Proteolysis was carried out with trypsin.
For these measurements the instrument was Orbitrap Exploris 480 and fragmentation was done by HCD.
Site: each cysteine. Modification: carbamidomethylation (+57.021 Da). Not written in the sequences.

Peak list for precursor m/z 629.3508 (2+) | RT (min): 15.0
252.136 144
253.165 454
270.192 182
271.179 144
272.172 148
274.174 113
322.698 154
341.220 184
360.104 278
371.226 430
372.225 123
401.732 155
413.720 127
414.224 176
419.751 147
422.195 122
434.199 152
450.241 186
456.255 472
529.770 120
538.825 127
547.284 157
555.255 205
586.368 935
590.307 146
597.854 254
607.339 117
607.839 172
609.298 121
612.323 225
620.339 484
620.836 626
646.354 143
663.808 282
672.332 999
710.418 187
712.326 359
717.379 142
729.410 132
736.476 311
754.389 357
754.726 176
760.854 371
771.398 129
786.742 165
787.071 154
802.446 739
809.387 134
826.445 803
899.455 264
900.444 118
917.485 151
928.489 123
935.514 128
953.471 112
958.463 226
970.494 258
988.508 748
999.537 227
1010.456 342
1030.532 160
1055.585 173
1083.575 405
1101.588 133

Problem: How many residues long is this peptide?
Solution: 11 residues long.

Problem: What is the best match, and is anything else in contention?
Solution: {"LRADTDVQALR": 0.99}

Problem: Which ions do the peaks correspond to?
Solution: 672.332 = b6, 586.368 = y5, 988.508 = y9, 802.446 = y7, 620.836 = p-NH3++, 620.339 = p-H2O++, 456.255 = b4, 253.165 = b2-NH3, 1083.575 = b10, 899.455 = b8, 970.494 = b9, 450.241 = b8++, 270.192 = b2, 1055.585 = a10, 401.732 = y7++, 917.485 = y8, 271.179 = y2-NH3, 771.398 = b7, 900.444 = y8-NH3, 953.471 = b9-NH3

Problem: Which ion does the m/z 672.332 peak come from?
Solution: The ion b6 gives the peak at m/z 672.332; it corresponds to the first 6 residues (LRADTD), charge 1+.

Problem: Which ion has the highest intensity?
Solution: The ion b6 accounts for m/z 672.332: the first 6 residues (LRADTD), charge 1+.

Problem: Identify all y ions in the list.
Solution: y5, y7, y8 and y9.